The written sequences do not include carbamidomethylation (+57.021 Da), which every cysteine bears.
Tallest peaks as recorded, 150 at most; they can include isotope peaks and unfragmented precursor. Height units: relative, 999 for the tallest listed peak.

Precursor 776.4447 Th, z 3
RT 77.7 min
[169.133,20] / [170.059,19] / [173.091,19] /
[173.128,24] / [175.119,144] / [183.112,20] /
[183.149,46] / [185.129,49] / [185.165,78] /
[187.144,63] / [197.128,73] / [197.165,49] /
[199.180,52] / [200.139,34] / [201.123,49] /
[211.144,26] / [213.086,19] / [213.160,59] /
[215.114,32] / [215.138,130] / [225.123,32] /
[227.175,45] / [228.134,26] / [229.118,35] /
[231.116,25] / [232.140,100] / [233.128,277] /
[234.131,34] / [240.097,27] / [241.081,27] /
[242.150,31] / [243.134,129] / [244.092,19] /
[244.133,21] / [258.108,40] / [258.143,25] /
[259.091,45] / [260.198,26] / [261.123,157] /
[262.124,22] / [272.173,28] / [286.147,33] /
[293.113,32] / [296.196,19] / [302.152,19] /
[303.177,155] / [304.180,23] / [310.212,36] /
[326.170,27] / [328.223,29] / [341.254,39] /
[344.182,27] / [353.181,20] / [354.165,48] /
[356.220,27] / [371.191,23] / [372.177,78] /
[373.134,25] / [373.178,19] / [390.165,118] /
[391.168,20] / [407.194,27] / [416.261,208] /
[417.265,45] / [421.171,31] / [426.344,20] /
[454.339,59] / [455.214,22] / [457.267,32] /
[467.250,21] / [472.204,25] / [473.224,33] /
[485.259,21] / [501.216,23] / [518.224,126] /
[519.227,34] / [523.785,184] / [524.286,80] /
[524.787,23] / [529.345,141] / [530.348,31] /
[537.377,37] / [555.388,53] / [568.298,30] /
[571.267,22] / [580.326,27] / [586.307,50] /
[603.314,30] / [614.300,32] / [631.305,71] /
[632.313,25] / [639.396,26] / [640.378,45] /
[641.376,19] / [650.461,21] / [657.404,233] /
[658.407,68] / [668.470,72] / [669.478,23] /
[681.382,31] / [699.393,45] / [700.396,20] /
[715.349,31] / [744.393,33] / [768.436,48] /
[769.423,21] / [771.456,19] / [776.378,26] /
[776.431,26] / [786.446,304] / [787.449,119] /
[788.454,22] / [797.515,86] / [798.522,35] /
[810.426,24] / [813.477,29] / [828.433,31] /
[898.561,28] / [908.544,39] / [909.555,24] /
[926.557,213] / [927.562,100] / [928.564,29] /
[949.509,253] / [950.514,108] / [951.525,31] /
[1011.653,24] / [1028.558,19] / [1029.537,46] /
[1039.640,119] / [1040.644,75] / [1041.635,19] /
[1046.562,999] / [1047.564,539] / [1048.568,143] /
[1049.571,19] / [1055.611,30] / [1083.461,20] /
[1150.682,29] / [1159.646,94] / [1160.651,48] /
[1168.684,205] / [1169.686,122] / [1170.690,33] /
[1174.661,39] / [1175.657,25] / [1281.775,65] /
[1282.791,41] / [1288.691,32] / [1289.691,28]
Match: KVLLTLEELELPYEQILAGR [almost certain]
Formula: C107H179N25O32 | Bond coverage: 17 of 19 | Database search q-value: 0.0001 | Species: Escherichia coli | Observed mass: 2326.312 Da | Order taken from the database: K1-L3
Assigned peaks:
  175.12 y1+
  185.13 int LA
  185.17 int VL-CO
  187.14 int LT-CO
  197.13 int LT-H2O
  199.18 int LL-CO
  211.14 b2-NH3+
  213.16 int VL
  215.11 y2-NH3+
  215.14 int LT
  225.12 int LE-H2O
  227.18 int LL
  232.14 y2+
  233.13 int PY-CO
  234.13 int PY-CO isotope
  240.10 int EQ-H2O
  241.08 int EE-H2O
  242.15 int QI
  243.13 int LE
  258.11 int EQ
  259.09 int EE
  261.12 int PY
  262.12 int PY isotope
  286.15 y3-NH3+
  293.11 int YE
  303.18 y3+
  304.18 y3+ isotope
  310.21 int LLT-H2O
  326.17 int TLE-H2O
  328.22 int LLT
  341.25 b3+
  344.18 int TLE
  353.18 int EQI-H2O
  354.17 int LEE-H2O
  356.22 int LEL
  371.19 int EQI
  372.18 int LEE
  373.18 int LEE isotope
  390.17 int PYE
  391.17 int PYE isotope
  416.26 y4+
  417.27 y4+ isotope
  421.17 int YEQ
  426.34 a4+
  454.34 b4+
  457.27 int LTLE
  473.22 int TLEE
  485.26 int LEEL
  501.22 int EELE
  518.22 int PYEQ
  519.23 int PYEQ isotope
  523.79 y9++
  524.29 y9++ isotope
  524.79 y9++ 2nd isotope
  529.35 y5+
  530.35 y5+ isotope
  537.38 b5-H2O+
  555.39 b5+
  580.33 y10++
  631.31 int PYEQI
  632.31 int PYEQI isotope
  640.38 y6-NH3+
  641.38 y6-NH3+ isotope
  650.46 b6-H2O+
  657.40 y6+
  658.41 y6+ isotope
  668.47 b6+
  669.48 b6+ isotope
  744.39 int PYEQIL
  768.44 y7-H2O+
  769.42 y7-NH3+
  786.45 y7+
  787.45 y7+ isotope
  788.45 y7+ 2nd isotope
  797.52 b7+
  798.52 b7+ isotope
  898.56 a8+
  908.54 b8-H2O+
  909.56 b8-H2O+ isotope
  926.56 b8+
  927.56 b8+ isotope
  928.56 b8+ 2nd isotope
  949.51 y8+
  950.51 y8+ isotope
  951.53 y8+ 2nd isotope
  1028.56 y9-H2O+
  1029.54 y9-NH3+
  1039.64 b9+
  1040.64 b9+ isotope
  1046.56 y9+
  1047.56 y9+ isotope
  1048.57 y9+ 2nd isotope
  1049.57 y9+ 3rd isotope
  1159.65 y10+
  1160.65 y10+ isotope
  1168.68 b10+
  1169.69 b10+ isotope
  1170.69 b10+ 2nd isotope
  1281.78 b11+
  1288.69 y11+
  1289.69 y11+ isotope

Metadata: Taxonomy: Escherichia coli. Digestion protease: trypsin. Spectra were acquired by HCD fragmentation; the instrument was Q Exactive.